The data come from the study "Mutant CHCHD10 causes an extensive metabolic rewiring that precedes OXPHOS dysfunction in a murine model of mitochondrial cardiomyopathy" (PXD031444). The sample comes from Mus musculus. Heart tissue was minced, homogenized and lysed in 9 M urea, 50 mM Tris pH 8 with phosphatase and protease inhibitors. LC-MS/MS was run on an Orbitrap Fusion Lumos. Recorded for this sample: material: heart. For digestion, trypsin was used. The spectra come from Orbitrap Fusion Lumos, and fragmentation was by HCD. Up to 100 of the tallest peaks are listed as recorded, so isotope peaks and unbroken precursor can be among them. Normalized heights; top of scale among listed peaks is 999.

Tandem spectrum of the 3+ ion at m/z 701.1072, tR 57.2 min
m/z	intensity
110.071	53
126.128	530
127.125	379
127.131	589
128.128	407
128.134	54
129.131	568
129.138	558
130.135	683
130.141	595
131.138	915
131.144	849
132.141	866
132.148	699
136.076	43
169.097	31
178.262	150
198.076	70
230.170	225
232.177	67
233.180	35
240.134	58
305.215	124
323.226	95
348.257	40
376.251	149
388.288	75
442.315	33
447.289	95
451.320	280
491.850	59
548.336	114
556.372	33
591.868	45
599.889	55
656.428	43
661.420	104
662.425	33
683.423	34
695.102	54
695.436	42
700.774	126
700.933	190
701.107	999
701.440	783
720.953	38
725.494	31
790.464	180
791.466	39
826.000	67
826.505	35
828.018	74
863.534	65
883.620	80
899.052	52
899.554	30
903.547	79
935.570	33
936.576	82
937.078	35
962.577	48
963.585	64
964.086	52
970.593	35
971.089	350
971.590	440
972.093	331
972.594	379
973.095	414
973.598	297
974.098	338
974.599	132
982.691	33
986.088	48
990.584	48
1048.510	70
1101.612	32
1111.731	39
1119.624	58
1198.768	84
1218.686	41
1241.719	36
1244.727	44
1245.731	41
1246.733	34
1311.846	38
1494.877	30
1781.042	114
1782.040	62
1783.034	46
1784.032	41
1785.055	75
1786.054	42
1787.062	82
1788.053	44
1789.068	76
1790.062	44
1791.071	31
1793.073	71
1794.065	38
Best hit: (tmtpro)-AATLELSEVK(tmtpro)K(tmtpro) [0.99]
Formula: C76[13C]21H168N16[15N]6O27; Theoretical neutral mass: 2100.2976 Da; Mass error: +1.0 ppm; Cleavages seen: 10 of 10; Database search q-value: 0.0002; Protein: Golgin subfamily A member 3 (Golga3, P55937); Organism: Mus musculus; Neutral mass: 2100.300 Da; Order not shown by the fragments: none
Fragment matches: 126.128 -> reporter, 127.125 -> reporter, 127.131 -> reporter, 128.128 -> reporter, 128.134 -> reporter, 129.131 -> reporter, 129.138 -> reporter, 130.135 -> reporter, 130.141 -> reporter, 131.138 -> reporter, 131.144 -> reporter, 132.141 -> reporter, 132.148 -> reporter, 305.215 -> tag ion, 348.257 -> a(1), 376.251 -> b(1), 442.315 -> y(2)²⁺, 447.289 -> b(2), 451.320 -> y(1), 491.850 -> y(3)²⁺, 548.336 -> b(3), 556.372 -> y(4)²⁺, 599.889 -> y(5)²⁺, 656.428 -> y(6)²⁺, 661.420 -> b(4), 662.425 -> b(4) 13C, 695.102 -> precursor-H2O³⁺, 695.436 -> precursor-H2O³⁺ 13C, 701.107 -> precursor³⁺, 701.440 -> precursor³⁺ 13C, 720.953 -> y(7)²⁺, 790.464 -> b(5), 791.466 -> b(5) 13C, 826.000 -> b(10)²⁺, 826.505 -> b(10)²⁺ 13C, 828.018 -> y(9)²⁺, 863.534 -> y(10)²⁺, 883.620 -> y(2), 903.547 -> b(6), 982.691 -> y(3), 990.584 -> b(7), 1101.612 -> b(8)-H2O, 1111.731 -> y(4), 1119.624 -> b(8), 1198.768 -> y(5), 1218.686 -> b(9), 1311.846 -> y(6)